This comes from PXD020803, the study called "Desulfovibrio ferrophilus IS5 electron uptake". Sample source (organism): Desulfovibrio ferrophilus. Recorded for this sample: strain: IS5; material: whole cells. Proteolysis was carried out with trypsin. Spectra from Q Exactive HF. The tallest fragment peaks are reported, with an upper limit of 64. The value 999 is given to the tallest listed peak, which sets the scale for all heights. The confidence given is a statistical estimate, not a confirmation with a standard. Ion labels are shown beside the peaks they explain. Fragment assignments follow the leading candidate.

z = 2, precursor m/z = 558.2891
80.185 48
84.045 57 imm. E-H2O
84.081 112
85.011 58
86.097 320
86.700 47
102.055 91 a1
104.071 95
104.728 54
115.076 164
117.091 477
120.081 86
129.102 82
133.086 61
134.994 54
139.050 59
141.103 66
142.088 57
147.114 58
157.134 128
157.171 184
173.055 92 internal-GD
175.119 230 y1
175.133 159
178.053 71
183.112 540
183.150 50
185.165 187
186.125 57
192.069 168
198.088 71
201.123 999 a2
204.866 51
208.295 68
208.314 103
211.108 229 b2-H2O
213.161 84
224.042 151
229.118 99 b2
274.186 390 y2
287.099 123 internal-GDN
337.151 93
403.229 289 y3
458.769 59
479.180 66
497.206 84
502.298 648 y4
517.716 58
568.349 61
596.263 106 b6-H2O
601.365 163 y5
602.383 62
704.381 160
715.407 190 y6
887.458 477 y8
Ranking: {"EVGDNVVEVR": "99%"}
Theoretical neutral mass: 1114.5619 Da | Error: +1.6 ppm | Explained intensity: 48% | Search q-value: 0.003 | Protein: Chaperone protein DnaK (dnaK, A0A2Z6AVA5) | Observed mass: 1114.564 Da | Stretches of unproven order: E1-V2, G3-D4